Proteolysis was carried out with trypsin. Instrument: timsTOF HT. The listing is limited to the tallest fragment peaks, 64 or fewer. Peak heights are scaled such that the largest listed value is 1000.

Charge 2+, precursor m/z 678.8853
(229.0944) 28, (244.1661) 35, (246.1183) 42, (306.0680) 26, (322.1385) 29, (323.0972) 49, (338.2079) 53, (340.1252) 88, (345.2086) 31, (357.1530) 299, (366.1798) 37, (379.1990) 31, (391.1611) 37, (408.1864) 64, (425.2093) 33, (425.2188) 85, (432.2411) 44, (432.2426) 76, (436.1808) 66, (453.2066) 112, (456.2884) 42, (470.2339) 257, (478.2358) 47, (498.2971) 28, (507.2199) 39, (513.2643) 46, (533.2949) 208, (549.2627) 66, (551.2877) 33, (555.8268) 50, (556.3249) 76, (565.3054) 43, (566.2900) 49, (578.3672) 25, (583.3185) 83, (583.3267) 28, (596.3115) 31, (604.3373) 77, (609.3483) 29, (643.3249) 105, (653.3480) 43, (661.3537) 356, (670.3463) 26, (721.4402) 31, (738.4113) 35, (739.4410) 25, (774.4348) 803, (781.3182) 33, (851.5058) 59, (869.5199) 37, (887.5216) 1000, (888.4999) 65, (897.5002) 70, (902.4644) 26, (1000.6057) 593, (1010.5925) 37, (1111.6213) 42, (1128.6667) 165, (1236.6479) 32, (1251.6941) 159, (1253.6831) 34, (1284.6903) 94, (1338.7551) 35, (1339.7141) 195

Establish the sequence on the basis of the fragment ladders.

The precursor ion (m/z 678.8853, charge 2+) has a neutral mass of 1355.756 Da.

y series, read from the C-terminus, beginning at water plus a proton (19.018):
y2 244.1661: +225.1483 = a gap that may be K + P (this step gives no order)
y4 432.2426: +188.0765 = a gap that may be G + M, or S + T (this step gives no order)
y5 533.2949: +101.0523 = T
y6 661.3537: +128.0588 = Q
y7 774.4348: +113.0811 = L/I
y8 887.5216: +113.0868 = L/I
y9 1000.6057: +113.0841 = L/I
y10 1128.6667: +128.0610 = Q
Mass difference, last y ion to MH+: 228.10 = a gap that may be D + L/I, or E + V, or M + P, or N + N (this step gives no order)

Start at 1.007 (a proton) and follow the b series from the N-terminus:
b2 229.0944: +228.0871 = a gap that may be M + P, or N + N (this step gives no order)
b3 357.1530: +128.0586 = Q
b4 470.2339: +113.0809 = L/I
b5 583.3185: +113.0846 = L/I

Together the steps give [228.0871]QLLLQT[188.0765][225.1483], with each open stretch written as its mass. Each L may be isoleucine.

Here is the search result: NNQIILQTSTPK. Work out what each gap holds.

The gap of 228.0871 is NN, calculated 228.086.
The gap of 188.0765 is ST, calculated 188.080.
The gap of 225.1483 is PK, calculated 225.148.
Peptide mass: 1355.741 Da (calculated).

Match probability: 0.99
Fragment matches: [(887.5216, "y8"), (774.4348, "y7"), (1000.6057, "y9"), (661.3537, "y6"), (357.1530, "b3"), (470.2339, "b4"), (533.2949, "y5"), (1128.6667, "y10"), (453.2066, "b4-NH3"), (340.1252, "b3-NH3"), (583.3185, "b5"), (556.3249, "y10-NH3++"), (432.2426, "y4"), (555.8268, "y10-H2O++"), (566.2900, "b5-NH3"), (565.3054, "b5-H2O"), (869.5199, "y8-H2O"), (244.1661, "y2"), (229.0944, "b2")]